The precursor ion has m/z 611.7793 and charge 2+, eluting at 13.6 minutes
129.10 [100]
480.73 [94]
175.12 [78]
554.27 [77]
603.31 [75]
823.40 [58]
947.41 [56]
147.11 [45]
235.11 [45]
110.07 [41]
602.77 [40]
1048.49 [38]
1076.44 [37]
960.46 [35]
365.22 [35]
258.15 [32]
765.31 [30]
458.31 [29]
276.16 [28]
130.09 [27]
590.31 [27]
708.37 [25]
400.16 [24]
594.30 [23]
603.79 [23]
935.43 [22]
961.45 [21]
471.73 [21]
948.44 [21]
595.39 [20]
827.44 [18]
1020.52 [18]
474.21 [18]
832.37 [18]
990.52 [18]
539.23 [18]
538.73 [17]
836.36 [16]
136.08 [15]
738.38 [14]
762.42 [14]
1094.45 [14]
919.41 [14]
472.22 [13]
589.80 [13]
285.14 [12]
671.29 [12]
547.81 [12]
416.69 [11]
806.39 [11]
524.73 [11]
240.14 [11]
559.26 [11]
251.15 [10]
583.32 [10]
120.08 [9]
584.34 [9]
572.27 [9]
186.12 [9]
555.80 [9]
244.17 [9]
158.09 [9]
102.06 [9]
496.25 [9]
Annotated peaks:
147.11 → y1
276.16 → y2
708.37 → y5
823.40 → y6
960.46 → y7
480.73 → y7^2
554.27 → y8^2
400.16 → b3
671.29 → b5
947.41 → b7
474.21 → b7^2
1076.44 → b8
538.73 → b8^2
129.10 → y1-18
130.09 → y1-17
258.15 → y2-18
471.73 → y7-18^2
472.22 → y7-17^2
235.11 → a2
919.41 → a7
602.77 → precursor-18^2
285.14 → int FH
102.06 → E immonium
110.07 → H immonium
120.08 → F immonium
539.23 → b8^2 13C
Hits:
1. DFHDRFEEK	0.99
Modifications: none; Share of listed intensity explained: 55%; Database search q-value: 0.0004; Precursor neutral mass: 1221.544 Da

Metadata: Derived from Desulfofundulus sp. TPOSR. Proteolytic enzyme: trypsin. MS/MS on Orbitrap Exploris 480, fragmentation by HCD.